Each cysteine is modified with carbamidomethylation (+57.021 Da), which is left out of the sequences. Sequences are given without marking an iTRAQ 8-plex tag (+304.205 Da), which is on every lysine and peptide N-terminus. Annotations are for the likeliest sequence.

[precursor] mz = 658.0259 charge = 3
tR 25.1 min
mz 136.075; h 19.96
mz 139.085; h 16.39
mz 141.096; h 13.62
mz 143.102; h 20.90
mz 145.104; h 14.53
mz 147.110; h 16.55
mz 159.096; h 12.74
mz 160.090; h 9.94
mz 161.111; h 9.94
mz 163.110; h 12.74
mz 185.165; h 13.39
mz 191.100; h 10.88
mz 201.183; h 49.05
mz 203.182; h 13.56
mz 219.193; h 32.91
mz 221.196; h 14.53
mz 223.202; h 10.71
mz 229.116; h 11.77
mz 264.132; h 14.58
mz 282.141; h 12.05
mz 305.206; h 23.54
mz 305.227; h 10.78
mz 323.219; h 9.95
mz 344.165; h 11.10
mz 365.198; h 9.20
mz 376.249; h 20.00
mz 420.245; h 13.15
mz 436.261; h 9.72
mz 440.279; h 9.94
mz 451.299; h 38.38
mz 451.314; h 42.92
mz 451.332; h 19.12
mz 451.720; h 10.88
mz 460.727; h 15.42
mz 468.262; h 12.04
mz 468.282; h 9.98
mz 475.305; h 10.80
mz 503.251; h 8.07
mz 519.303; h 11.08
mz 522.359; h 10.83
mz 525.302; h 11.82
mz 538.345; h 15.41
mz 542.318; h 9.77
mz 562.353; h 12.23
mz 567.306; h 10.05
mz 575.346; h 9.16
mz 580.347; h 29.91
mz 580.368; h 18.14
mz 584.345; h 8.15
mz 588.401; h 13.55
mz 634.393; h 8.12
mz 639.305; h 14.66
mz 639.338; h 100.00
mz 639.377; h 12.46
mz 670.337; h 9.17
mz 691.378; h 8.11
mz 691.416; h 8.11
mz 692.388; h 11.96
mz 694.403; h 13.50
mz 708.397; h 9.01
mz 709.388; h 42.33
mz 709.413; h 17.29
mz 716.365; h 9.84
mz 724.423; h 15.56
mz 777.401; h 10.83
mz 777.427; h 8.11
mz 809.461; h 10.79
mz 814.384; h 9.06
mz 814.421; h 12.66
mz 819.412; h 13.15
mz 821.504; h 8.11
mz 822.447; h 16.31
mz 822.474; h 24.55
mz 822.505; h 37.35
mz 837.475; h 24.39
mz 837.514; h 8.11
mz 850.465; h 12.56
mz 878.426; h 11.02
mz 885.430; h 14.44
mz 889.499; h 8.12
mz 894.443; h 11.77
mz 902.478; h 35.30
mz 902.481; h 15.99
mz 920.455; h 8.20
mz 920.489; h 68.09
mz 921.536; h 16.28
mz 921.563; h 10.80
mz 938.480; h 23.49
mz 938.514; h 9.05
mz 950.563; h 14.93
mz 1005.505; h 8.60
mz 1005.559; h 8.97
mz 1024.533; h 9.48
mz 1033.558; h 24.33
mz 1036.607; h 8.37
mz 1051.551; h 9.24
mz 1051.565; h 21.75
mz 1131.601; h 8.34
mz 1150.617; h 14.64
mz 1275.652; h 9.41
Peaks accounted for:
- y(1), 451.314
- y(2), 580.368
- y(3), 709.413
- y(4), 822.474
- y(5), 921.563
- y(10)²⁺, 724.423
- b(1), 468.282
- b(2), 525.302
- b(3), 639.338
- b(6), 938.480
- b(7), 1051.565
- b(8), 1150.617
- y(2)-H2O, 562.353
- y(3)-H2O, 691.378
- y(3)-NH3, 692.388
- b(5)-H2O, 819.412
- b(6)-H2O, 920.489
- b(7)-H2O, 1033.558
- a(1), 440.279
- Imm-Y, 136.075
Shortlist: {"YGNPTTIVLEEK": "firm"}
Mods: only the fixed ones | Molecular formula: C75[13C]14H146N20[15N]2O27 | Share of listed intensity explained: 30%

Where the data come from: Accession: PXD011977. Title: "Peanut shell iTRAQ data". The origin of the sample is Arachis hypogaea. Sample conditions: run type: fraction series; material: shell; extract: high-pH reversed-phase peptide fraction; itraq channels: mixed treatment conditions. Digestion of the proteins employed trypsin. The instrument used was TripleTOF 5600.